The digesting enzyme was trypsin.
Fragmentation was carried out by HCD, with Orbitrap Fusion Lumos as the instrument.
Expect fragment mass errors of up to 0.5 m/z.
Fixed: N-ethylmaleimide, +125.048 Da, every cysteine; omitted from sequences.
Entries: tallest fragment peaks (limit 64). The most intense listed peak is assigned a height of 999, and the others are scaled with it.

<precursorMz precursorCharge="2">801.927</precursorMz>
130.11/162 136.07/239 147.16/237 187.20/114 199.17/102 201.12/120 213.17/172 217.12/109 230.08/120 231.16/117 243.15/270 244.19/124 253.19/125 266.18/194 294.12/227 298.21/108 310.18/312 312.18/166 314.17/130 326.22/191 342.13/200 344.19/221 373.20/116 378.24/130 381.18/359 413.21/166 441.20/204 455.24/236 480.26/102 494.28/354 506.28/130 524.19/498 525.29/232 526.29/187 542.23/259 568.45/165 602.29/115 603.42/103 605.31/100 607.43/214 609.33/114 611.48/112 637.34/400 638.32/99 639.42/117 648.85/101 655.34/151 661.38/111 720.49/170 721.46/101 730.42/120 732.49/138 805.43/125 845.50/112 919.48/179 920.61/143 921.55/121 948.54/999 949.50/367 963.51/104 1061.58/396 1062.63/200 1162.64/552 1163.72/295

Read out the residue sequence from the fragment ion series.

Precursor m/z 801.927, charge 2+, neutral mass 1601.839 Da.

The y series goes from the C-terminus, and its starting value is water plus a proton (19.018):
y1 147.16: +128.14 = K/Q
y2 310.18: +163.02 = Y
y3 381.18: +71.00 = A
y4 494.28: +113.10 = L/I
y5 607.43: +113.15 = L/I
y6 720.49: +113.06 = L/I
y7 948.54: +228.05 = C(+125.05)
y8 1061.58: +113.04 = L/I
y9 1162.64: +101.06 = T
End of the y ladder to MH+: 440.21 = a stretch of undetermined residues

b ladder from the N-terminus, baseline proton = 1.007:
b2 199.17: +198.16 = perhaps P + T, or V + V (order unknown)
b3 312.18: +113.01 = L/I
b4 441.20: +129.02 = E
b5 542.23: +101.03 = T
b6 655.34: +113.11 = L/I

Together the steps give [198.16 Da]LETLCLLLAY(K/Q), with each open stretch written as its mass. L is written for L/I.

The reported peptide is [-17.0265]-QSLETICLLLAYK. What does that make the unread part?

The gap of 198.16 is [-17.0265]-QS, calculated 198.064.
Its calculated mass is 1601.837 Da, and the precursor gives 1601.839.

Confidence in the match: almost certain, 99%
Fragment annotation: 130.11 y1-NH3 | 136.07 imm. Y | 147.16 y1 | 199.17 b2 | 294.12 b3-H2O | 310.18 y2 | 312.18 b3 | 381.18 y3 | 413.21 a4 | 441.20 b4 | 494.28 y4 | 524.19 b5-H2O | 542.23 b5 | 607.43 y5 | 637.34 b6-H2O | 655.34 b6 | 720.49 y6 | 721.46 y6 13C | 948.54 y7 | 949.50 y7 13C | 1061.58 y8 | 1062.63 y8 13C | 1162.64 y9 | 1163.72 y9 13C